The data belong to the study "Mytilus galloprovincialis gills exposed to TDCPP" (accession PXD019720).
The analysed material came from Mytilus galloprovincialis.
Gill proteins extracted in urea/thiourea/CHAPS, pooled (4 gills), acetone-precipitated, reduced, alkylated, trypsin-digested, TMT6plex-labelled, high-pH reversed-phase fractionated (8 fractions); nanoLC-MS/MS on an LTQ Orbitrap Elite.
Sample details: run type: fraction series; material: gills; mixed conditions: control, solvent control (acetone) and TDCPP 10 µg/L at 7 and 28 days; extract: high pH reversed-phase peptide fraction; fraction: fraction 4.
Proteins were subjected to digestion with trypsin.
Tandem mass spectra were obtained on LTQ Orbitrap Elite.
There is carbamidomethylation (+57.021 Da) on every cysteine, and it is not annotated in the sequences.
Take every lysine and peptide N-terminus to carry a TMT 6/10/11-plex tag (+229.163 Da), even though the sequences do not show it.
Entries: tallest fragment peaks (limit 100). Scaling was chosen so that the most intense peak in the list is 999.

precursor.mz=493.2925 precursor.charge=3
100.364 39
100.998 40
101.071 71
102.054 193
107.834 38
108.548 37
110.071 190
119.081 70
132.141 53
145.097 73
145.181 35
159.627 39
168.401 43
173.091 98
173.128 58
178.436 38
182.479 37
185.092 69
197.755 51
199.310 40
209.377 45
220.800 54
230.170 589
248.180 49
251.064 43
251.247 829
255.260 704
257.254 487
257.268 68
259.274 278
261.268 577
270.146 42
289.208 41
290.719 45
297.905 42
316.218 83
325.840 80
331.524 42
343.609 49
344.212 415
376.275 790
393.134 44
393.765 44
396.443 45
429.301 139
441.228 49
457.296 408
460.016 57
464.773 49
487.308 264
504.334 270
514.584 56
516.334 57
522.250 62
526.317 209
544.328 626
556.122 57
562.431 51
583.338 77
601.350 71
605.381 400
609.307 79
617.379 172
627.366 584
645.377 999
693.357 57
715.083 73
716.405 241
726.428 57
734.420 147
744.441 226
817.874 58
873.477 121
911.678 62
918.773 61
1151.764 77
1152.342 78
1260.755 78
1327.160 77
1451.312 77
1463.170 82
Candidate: NLSTVETQK
ID confidence: 0.99
Theoretical neutral mass: 1476.8554 Da
Precursor error: +0.2 ppm
Share of listed intensity explained: 54%
Cleavages seen: 8 of 8
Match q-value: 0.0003
Species: Mytilus galloprovincialis
Neutral mass: 1476.856 Da
Stretches of unproven order: none
Assigned peaks: 101.071 [immonium Q], 102.054 [immonium E], 230.170 [cleaved tag], 316.218 [a1], 344.212 [b1], 376.275 [y1], 429.301 [a2], 457.296 [b2], 487.308 [y2-17], 504.334 [y2], 516.334 [a3], 526.317 [b3-18], 544.328 [b3], 605.381 [y3], 617.379 [a4], 627.366 [b4-18], 645.377 [b4], 716.405 [y4-18], 726.428 [b5-18], 734.420 [y4], 744.441 [b5], 873.477 [b6]